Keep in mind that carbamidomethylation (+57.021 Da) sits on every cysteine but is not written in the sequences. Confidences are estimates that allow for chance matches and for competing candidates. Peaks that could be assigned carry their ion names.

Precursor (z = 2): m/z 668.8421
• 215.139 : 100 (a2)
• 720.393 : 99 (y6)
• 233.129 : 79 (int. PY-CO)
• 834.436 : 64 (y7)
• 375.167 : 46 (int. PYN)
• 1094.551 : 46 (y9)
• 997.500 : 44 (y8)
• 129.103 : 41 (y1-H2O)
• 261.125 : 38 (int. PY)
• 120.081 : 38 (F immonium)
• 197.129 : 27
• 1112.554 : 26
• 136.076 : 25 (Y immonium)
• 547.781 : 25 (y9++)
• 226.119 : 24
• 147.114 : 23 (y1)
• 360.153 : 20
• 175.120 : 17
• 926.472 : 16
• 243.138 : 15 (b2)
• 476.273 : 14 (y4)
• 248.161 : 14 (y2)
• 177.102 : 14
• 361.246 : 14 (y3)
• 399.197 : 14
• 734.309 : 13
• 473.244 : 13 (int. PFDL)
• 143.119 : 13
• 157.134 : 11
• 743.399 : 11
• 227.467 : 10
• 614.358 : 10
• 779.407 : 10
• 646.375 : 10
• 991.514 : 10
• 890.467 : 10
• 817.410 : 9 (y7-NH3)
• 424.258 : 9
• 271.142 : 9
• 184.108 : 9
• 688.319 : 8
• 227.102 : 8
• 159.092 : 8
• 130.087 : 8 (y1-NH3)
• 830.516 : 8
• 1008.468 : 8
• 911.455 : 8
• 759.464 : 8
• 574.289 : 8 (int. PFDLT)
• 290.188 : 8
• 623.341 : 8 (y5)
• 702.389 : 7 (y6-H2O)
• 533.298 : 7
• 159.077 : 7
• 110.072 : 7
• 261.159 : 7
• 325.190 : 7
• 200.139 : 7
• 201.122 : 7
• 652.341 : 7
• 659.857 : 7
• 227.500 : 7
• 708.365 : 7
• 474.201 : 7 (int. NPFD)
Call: ELPYNPFDLTK (confidence 99%)
PTMs: none
Chemical formula: C63H93N13O19
Calculated monoisotopic mass: 1335.6711 Da
Error: -1.1 ppm
Share of listed intensity explained: 65%
Cleavages seen: 9 of 10
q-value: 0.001
Observed mass: 1335.670 Da

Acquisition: Protease for the digest: trypsin. The instrument was Q Exactive HF, and the fragmentation method was HCD.